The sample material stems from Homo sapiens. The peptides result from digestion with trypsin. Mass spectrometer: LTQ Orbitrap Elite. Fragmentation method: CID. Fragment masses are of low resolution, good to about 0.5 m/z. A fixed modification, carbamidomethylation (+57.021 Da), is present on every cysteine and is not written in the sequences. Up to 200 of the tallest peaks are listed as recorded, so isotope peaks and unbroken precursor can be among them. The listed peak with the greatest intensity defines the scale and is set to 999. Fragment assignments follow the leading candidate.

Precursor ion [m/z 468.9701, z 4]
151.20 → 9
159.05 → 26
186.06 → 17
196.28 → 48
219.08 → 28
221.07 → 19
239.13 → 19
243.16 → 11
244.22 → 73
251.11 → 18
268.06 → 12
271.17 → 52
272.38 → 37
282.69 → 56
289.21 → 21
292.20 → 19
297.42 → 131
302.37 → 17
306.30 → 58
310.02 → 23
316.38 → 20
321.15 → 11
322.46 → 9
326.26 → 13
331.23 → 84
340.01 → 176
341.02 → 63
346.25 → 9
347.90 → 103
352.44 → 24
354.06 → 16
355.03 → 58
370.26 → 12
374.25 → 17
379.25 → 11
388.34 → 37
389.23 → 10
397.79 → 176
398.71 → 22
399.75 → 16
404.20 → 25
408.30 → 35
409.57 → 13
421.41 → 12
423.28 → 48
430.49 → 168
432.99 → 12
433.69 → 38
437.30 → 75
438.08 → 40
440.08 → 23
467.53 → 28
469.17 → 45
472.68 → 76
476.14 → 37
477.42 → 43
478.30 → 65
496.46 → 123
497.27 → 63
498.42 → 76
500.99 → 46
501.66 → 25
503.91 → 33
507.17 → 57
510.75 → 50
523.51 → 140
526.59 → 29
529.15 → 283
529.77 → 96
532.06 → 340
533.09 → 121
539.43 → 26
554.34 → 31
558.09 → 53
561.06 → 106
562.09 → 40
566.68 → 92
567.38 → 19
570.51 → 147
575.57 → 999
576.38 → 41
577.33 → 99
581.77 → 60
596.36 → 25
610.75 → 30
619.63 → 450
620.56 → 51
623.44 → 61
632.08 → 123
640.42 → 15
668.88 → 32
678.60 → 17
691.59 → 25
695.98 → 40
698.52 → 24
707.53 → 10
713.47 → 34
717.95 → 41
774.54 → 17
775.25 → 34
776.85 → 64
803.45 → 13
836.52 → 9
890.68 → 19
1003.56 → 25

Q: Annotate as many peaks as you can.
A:
423.28 y_3
347.90 y_5(2+)
496.46 y_7(2+)
331.23 y_7(3+)
532.06 y_8(2+)
575.57 y_9(2+)
632.08 y_10(2+)
695.98 y_11(2+)
529.15 y_13(3+)
289.21 b_2
566.68 y_9-H2O(2+) or y_9-NH3(2+)

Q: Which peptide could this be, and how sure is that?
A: QCGHQISACHRDIYK - secure

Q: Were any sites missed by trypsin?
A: Missed cleavage count: 1; located after R11.

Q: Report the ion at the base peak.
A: The m/z 575.57 peak is y_9(2+), meaning the last 9 residues (SACHRDIYK), charge 2+.